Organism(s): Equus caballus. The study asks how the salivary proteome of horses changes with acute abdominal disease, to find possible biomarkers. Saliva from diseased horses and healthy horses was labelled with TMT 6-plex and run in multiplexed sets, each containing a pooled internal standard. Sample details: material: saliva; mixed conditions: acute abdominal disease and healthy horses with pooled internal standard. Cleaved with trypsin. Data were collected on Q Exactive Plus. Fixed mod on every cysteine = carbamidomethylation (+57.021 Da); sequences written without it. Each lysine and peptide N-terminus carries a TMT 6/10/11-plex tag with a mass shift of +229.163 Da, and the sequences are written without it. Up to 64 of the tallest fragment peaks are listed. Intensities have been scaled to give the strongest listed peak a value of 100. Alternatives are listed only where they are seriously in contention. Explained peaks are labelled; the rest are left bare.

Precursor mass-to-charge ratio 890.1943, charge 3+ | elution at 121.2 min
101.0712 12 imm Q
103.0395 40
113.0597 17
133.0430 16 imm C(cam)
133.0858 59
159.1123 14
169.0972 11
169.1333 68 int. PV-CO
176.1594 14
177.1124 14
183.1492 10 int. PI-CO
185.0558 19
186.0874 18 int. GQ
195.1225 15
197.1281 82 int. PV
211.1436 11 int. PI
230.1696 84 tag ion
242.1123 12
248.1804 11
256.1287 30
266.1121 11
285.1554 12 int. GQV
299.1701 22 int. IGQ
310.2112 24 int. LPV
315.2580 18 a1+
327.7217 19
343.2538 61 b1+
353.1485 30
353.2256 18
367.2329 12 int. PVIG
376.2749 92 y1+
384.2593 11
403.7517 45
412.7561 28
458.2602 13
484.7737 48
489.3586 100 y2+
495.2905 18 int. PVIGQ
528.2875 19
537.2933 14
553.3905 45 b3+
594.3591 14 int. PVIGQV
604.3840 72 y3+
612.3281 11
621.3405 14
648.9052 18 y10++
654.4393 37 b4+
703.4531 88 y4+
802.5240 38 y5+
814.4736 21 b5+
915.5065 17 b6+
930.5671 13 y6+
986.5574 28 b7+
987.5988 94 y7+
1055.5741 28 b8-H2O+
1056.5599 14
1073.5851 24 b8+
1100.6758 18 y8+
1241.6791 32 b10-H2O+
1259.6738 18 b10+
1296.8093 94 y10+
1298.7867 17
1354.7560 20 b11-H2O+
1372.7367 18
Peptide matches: {"IPITCTASVSLPVIGQVVDLK": 0.99}
Mods: only the fixed ones | Formula: C115[13C]8H212N26[15N]2O34S | Monoisotopic mass: 2667.5651 Da | Bonds covered: 17 of 20 | Stretches of unproven order: P2-I3, V9-S10, P12-V13